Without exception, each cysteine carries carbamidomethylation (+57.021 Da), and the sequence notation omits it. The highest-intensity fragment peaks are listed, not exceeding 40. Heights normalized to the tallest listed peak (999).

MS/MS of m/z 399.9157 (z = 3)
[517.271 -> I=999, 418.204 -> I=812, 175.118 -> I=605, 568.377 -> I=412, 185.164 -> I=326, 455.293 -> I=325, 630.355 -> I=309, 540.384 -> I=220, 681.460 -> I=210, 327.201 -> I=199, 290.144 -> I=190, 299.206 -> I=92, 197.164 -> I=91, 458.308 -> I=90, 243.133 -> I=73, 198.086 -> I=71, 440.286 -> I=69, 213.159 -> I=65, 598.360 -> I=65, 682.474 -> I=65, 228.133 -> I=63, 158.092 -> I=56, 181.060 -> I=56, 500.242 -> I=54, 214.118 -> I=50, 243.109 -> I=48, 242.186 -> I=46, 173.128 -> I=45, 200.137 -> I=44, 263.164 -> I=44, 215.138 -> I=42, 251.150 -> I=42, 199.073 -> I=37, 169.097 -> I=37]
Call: KLVGGLIVQDR
Reliability: near certain, 99%
Could also be: none close
Modified residues: none | Formula: C53H96N16O15 | Theoretical neutral mass: 1196.7241 Da | Error: +1.0 ppm | Explained intensity: 84% | Bond coverage: 7 of 10 | Precursor neutral mass: 1196.725 Da
Ions assigned:
[517.271 -> I=999 y4, 418.204 -> I=812 y3, 175.118 -> I=605 y1, 568.377 -> I=412 b6, 185.164 -> I=326 int LV-CO, 455.293 -> I=325 b5, 630.355 -> I=309 y5, 540.384 -> I=220 a6, 681.460 -> I=210 b7, 327.201 -> I=199 int LVGG, 290.144 -> I=190 y2, 299.206 -> I=92 none, 197.164 -> I=91 none, 458.308 -> I=90 none, 243.133 -> I=73 none, 198.086 -> I=71 none, 440.286 -> I=69 none, 213.159 -> I=65 int LV, 598.360 -> I=65 none, 682.474 -> I=65 none, 228.133 -> I=63 int VQ, 158.092 -> I=56 y1-NH3, 181.060 -> I=56 none, 500.242 -> I=54 y4-NH3, 214.118 -> I=50 int VGG, 243.109 -> I=48 none, 242.186 -> I=46 b2, 173.128 -> I=45 none, 200.137 -> I=44 int VQ-CO, 263.164 -> I=44 none, 215.138 -> I=42 none, 251.150 -> I=42 none, 199.073 -> I=37 none, 169.097 -> I=37 none]

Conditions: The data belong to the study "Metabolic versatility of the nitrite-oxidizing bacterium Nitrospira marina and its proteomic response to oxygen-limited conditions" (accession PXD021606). Sample: Nitrospira marina Nb-295. Sample conditions: strain: Nb-295; material: cells. The enzyme used for digestion was trypsin. Mass spectrometer: Q Exactive.